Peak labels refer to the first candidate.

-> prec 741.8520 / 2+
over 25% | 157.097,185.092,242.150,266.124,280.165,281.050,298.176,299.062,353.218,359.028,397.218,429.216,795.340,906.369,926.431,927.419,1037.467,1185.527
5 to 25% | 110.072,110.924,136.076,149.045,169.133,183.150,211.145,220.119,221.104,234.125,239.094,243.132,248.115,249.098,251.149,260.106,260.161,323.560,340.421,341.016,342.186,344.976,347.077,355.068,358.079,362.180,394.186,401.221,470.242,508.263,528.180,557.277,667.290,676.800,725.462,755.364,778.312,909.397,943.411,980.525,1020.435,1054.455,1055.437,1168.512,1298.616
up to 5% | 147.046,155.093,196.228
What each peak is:
260.161	y2 +QL
397.218	y3 +H
755.364	y6 +TEQ
926.431	y8 +GN
1185.527	y10 +MQ
1298.616	y11 +I
185.092	b2 +SP
298.176	b3 +I
429.216	b4 +M
557.277	b5 +Q
242.150	y2-H2O
243.132	y2-NH3
909.397	y8-NH3
1037.467	y9-NH3
1168.512	y10-NH3
280.165	b3-H2O
157.097	a2
401.221	a4
183.150	int. PI-CO
211.145	int. PI
260.106	int. MQ
266.124	int. QH
342.186	int. PIM
394.186	int. QHQ
470.242	int. PIMQ
110.072	Imm-H
Assignment: SPIMQGNTEQHQL
Match confidence: high
Runners-up: none close
Modifications: none
Elemental formula: C61H99N19O22S
Precursor mass error: -2.6 ppm
Matched intensity: 58%
Protein's organism: Homo sapiens
Measured neutral mass: 1481.689 Da
Stretches of unproven order: S1-P2, G6-N7, T8-Q10, Q12-L13

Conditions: The sample comes from Homo sapiens. Fragmentation mode: HCD.